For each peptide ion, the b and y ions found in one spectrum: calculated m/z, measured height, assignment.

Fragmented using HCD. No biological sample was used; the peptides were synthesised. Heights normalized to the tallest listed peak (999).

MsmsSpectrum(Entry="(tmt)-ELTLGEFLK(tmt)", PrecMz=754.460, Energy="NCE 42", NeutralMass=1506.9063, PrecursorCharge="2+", peaks=[(359.2128,999,"b1"),(376.2757,589,"y1"),(472.2969,410,"b2"),(489.3598,200,"y2"),(573.3445,430,"b3"),(636.4282,180,"y3"),(686.4286,120,"b4"),(743.4501,140,"b5"),(765.4708,50,"y4"),(822.4922,180,"y5"),(872.4927,220,"b6"),(935.5764,80,"y6"),(1019.5611,90,"b7"),(1036.6240,60,"y7"),(1132.6451,40,"b8"),(1149.7081,50,"y8")])

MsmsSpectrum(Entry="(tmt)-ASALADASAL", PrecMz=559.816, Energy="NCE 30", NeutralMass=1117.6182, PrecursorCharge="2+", peaks=[(132.1019,190,"y1"),(203.1390,340,"y2"),(290.1711,40,"y3"),(301.2073,40,"b1"),(361.2082,110,"y4"),(388.2393,30,"b2"),(459.2765,350,"b3"),(572.3605,999,"b4"),(643.3976,849,"b5"),(758.4246,989,"b6"),(829.4617,370,"b7"),(916.4937,340,"b8"),(987.5308,80,"b9")])

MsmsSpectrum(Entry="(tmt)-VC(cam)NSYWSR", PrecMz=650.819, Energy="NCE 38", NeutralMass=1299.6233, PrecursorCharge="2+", peaks=[(175.1190,999,"y1"),(262.1510,210,"y2"),(329.2386,440,"b1"),(448.2303,150,"y3"),(489.2693,190,"b2"),(603.3122,320,"b3"),(611.2936,100,"y4"),(690.3442,749,"b4"),(698.3256,140,"y5"),(812.3686,100,"y6"),(853.4075,659,"b5"),(972.3992,350,"y7"),(1039.4868,110,"b6"),(1126.5189,130,"b7")])

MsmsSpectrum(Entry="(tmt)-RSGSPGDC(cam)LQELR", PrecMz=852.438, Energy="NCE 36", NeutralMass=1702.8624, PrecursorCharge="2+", peaks=[(175.1190,783,"y1"),(288.2030,702,"y2"),(386.2713,230,"b1"),(443.7326,230,"b7²⁺"),(523.7480,81,"b8²⁺"),(580.2900,81,"b9²⁺"),(617.3568,54,"b4"),(644.3193,310,"b10²⁺"),(658.3882,67,"y5"),(708.8406,364,"b11²⁺"),(765.3826,175,"b12²⁺"),(818.4189,999,"y6"),(886.4580,904,"b7"),(1087.5200,270,"y9"),(1159.5728,67,"b9"),(1231.5736,175,"y11"),(1287.6313,108,"b10"),(1318.6056,391,"y12"),(1416.6740,310,"b11"),(1529.7579,149,"b12")])

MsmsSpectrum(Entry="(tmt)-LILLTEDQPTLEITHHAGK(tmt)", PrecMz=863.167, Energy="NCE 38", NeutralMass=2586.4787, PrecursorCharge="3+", peaks=[(321.2003,220,"y4²⁺"),(343.2543,889,"b1"),(376.2757,559,"y1"),(389.7297,60,"y5²⁺"),(433.2972,689,"y2"),(440.2535,30,"y6²⁺"),(456.3383,749,"b2"),(496.7956,30,"y7²⁺"),(504.3343,999,"y3"),(561.3169,20,"y8²⁺"),(569.4224,809,"b3"),(617.8589,20,"y9²⁺"),(641.3932,749,"y4"),(668.3828,20,"y10²⁺"),(682.5065,609,"b4"),(716.9091,40,"y11²⁺"),(778.4521,190,"y5"),(783.5541,250,"b5"),(879.4998,180,"y6"),(912.5967,140,"b6"),(992.5839,90,"y7"),(1027.6237,480,"b7"),(1121.6265,50,"y8"),(1155.6823,330,"b8"),(1234.7106,30,"y9"),(1335.7582,30,"y10"),(1353.7827,40,"b10"),(1432.8110,50,"y11")])

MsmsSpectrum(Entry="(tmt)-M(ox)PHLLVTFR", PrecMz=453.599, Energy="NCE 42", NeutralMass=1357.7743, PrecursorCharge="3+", peaks=[(175.1190,729,"y1"),(306.1623,500,"b3²⁺"),(322.1874,160,"y2"),(362.7043,130,"b4²⁺"),(377.2056,559,"b1"),(419.2463,30,"b5²⁺"),(423.2350,380,"y3"),(443.2689,60,"y7²⁺"),(474.2584,60,"b2"),(522.3035,779,"y4"),(611.3173,220,"b3"),(635.3875,999,"y5"),(748.4716,460,"y6"),(885.5305,50,"y7")])

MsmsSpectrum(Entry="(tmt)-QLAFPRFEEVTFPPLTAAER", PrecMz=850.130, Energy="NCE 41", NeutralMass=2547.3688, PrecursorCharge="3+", peaks=[(120.0811,989,"F immonium"),(175.1190,999,"y1"),(304.1616,70,"y2"),(358.2288,699,"b1"),(375.1987,100,"y3"),(379.2138,70,"y7²⁺"),(427.7402,170,"y8²⁺"),(446.2358,150,"y4"),(471.3128,410,"b2"),(471.7898,150,"b6²⁺"),(542.3500,829,"b3"),(547.2834,230,"y5"),(609.8453,130,"b8²⁺"),(660.3675,330,"y6"),(674.3666,400,"b9²⁺"),(689.4184,789,"b4"),(723.9008,220,"b10²⁺"),(757.4203,490,"y7"),(774.4246,509,"b11²⁺"),(847.9588,310,"b12²⁺"),(854.4730,779,"y8"),(896.4852,70,"b13²⁺"),(930.4861,60,"y16²⁺"),(1001.5414,180,"y9"),(1039.5389,50,"y18²⁺"),(1096.0809,40,"y19²⁺"),(1102.5891,180,"y10"),(1187.6359,40,"b19²⁺"),(1201.6576,140,"y11"),(1330.7002,80,"y12"),(1347.7258,40,"b9"),(1606.8112,30,"y14")])

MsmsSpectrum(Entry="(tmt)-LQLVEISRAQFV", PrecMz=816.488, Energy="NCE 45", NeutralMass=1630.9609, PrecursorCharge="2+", peaks=[(118.0863,30,"y1"),(265.1547,40,"y2"),(343.2543,999,"b1"),(471.3128,460,"b2"),(584.3969,340,"b3"),(620.3515,20,"y5"),(683.4653,200,"b4"),(707.3835,30,"y6"),(812.5079,300,"b5"),(820.4676,80,"y7"),(925.5920,50,"b6"),(949.5101,50,"y8"),(1012.6240,30,"b7"),(1048.5786,30,"y9"),(1161.6626,40,"y10"),(1289.7212,20,"y11")])

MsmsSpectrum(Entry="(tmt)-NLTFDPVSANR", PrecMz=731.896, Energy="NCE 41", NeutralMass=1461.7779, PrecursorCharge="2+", peaks=[(175.1190,290,"y1"),(289.1619,20,"y2"),(344.2131,370,"b1"),(360.1990,40,"y3"),(447.2310,40,"y4"),(457.2972,140,"b2"),(558.3448,150,"b3"),(643.3522,999,"y6"),(705.4133,60,"b4"),(820.4402,400,"b5"),(1006.4952,20,"y9"),(1288.6735,20,"b10")])

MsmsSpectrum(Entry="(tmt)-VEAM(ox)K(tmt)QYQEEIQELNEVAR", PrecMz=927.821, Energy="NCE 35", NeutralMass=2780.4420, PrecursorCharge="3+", peaks=[(175.1190,999,"y1"),(246.1561,246,"y2"),(329.2386,675,"b1"),(345.2245,467,"y3"),(458.2812,856,"b2"),(474.2671,182,"y4"),(529.3184,415,"b3"),(581.3387,195,"b6²⁺"),(588.3100,337,"y5"),(701.3940,661,"y6"),(726.8997,169,"b8²⁺"),(791.4210,221,"b9²⁺"),(830.4366,350,"y7"),(855.9423,415,"b10²⁺"),(912.4843,104,"b11²⁺"),(958.4952,895,"y8"),(976.5136,104,"b12²⁺"),(1041.0349,182,"b13²⁺"),(1053.5551,311,"y15²⁺"),(1071.5793,584,"y9"),(1200.6219,688,"y10"),(1329.6644,661,"y11"),(1457.7230,519,"y12"),(1620.7864,480,"y13"),(1748.8450,311,"y14")])